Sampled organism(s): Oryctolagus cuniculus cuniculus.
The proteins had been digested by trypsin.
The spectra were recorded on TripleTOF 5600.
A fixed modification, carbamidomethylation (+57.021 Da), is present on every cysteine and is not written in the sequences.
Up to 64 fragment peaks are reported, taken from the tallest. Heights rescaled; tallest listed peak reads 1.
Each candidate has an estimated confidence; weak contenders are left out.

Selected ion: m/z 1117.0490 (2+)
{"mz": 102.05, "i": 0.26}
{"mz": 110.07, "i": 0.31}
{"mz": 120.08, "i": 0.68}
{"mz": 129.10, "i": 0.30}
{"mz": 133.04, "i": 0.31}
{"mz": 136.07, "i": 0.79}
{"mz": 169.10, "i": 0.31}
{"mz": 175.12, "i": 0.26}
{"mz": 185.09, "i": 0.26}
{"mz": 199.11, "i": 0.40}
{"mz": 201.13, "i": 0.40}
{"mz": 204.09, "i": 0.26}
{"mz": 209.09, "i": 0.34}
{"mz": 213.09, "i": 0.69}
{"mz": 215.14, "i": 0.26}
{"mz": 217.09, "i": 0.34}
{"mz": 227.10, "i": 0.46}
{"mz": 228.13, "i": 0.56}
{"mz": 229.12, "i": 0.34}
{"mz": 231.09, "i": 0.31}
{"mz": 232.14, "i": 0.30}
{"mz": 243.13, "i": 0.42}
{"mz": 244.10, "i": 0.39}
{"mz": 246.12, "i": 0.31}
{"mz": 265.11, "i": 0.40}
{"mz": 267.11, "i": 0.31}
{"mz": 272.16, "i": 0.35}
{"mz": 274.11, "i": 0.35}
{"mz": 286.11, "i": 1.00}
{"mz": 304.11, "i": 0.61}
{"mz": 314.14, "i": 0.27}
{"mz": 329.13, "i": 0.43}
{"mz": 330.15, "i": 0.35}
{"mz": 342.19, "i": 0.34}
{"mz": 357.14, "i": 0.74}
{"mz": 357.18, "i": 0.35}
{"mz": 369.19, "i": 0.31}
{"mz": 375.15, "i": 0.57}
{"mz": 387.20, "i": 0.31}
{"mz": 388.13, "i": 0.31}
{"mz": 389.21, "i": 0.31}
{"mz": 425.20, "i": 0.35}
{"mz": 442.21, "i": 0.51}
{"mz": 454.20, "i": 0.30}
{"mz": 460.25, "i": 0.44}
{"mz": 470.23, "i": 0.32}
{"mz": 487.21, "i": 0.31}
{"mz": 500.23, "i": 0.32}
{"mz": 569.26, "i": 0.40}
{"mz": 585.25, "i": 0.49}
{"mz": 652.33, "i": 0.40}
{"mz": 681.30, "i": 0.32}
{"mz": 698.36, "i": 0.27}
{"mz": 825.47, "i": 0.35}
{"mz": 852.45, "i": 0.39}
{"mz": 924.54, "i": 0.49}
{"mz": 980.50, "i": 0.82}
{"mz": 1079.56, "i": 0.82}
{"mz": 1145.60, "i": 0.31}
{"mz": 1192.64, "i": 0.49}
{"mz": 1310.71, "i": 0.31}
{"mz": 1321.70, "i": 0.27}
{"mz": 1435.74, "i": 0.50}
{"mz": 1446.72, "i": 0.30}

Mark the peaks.
175.12 [y1] | 232.14 [y2] | 652.33 [y5] | 852.45 [y7] | 980.50 [y8] | 1079.56 [y9] | 1192.64 [y10] | 1321.70 [y11] | 1435.74 [y12] | 304.11 [b3] | 375.15 [b4] | 286.11 [b3-18] | 357.14 [b4-18] | 470.23 [b5-18] | 357.18 [internal-NEL] | 102.05 [immonium E] | 120.08 [immonium F] | 133.04 [immonium C(cam)] | 136.07 [immonium Y]

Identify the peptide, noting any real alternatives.
TDSAIYFNELVQSICFLGR (0.99)

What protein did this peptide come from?
Serine protease 54 (PRSS54, G1TEZ7), residues 144 to 162.

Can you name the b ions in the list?
b3 and b4.